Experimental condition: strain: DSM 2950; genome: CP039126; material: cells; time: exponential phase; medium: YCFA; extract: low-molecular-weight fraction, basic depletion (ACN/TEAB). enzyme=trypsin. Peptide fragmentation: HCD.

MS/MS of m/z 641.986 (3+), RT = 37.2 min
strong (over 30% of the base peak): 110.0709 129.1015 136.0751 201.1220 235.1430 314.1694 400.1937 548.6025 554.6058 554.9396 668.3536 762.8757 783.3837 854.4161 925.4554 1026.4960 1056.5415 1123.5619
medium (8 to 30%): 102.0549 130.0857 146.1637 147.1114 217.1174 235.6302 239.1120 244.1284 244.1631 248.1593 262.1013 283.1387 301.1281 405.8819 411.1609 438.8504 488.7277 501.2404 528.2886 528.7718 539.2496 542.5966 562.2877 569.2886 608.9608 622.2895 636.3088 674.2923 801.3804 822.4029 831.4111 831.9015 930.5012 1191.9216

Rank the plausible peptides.
VYHTGDKPTAADVGTYTK (99%)

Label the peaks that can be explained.
147.1114 y1, 248.1593 y2, 569.2886 y5, 668.3536 y6, 783.3837 y7, 854.4161 y8, 925.4554 y9, 1026.4960 y10, 1123.5619 y11, 562.2877 y11^2+, 762.8757 y15^2+, 831.4111 y16^2+, 554.6058 y16^3+, 608.9608 y17^3+, 400.1937 b3, 501.2404 b4, 801.3804 b7, 129.1015 y1-18, 130.0857 y1-17, 822.4029 y16-18^2+, 235.1430 a2, 636.3088 prec-17^3+, 239.1120 internal HT, 244.1284 internal DK, 301.1281 internal YH, 411.1609 internal HTGD, 110.0709 imm(H), 136.0751 imm(Y), 554.9396 y16^3+ iso1